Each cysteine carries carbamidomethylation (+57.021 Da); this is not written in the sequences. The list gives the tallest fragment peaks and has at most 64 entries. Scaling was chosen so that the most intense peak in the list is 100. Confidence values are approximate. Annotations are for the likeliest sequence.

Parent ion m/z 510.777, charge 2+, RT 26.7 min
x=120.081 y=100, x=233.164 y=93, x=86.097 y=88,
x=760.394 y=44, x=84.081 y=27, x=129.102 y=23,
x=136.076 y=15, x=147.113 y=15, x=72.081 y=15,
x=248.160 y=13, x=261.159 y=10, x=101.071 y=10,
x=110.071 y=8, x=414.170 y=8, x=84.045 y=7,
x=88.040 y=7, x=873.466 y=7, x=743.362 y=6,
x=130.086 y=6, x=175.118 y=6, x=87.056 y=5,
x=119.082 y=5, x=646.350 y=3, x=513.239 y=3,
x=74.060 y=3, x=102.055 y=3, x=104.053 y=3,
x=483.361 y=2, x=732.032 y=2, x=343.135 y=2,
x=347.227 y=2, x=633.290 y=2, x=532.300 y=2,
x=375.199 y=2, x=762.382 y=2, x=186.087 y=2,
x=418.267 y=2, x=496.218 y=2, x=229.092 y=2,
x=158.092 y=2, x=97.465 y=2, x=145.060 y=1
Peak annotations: 120.081 F immonium; 233.164 a2; 86.097 L/I immonium; 760.394 y7; 84.081 K-17 immonium; 129.102 y1-18; 147.113 y1; 72.081 V immonium; 248.160 y2; 261.159 b2; 414.170 internal-NNNA; 873.466 y8; 743.362 y7-17; 130.086 y1-17; 87.056 N immonium; 646.350 y6; 74.060 T immonium; 343.135 internal-NNN; 347.227 y3; 532.300 y5; 375.199 b3; 186.087 internal-NA; 418.267 y4; 229.092 internal-NN; 158.092 internal-NA-28
Shortlist:
#1 FINNNAVTK [99%]
Chemical formula: C45H73N13O14 | Theoretical neutral mass: 1019.5400 Da | Intensity explained: 86% | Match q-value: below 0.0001 | From protein: Cullin-1 (CUL1, Q13616) | Protein positions: 402-410 | Protein's organism: Homo sapiens | Precursor neutral mass: 1019.539 Da

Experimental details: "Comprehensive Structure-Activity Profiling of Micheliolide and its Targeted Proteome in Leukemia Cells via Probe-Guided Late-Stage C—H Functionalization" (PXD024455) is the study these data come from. Sample organism: Homo sapiens. Sample conditions: strain: M9-ENL1; material: cell lysate; extract: neutravidin pull-down with biotinylated micheliolide probe. The protease here was trypsin. Instrument: Q Exactive Plus (fragmentation by HCD).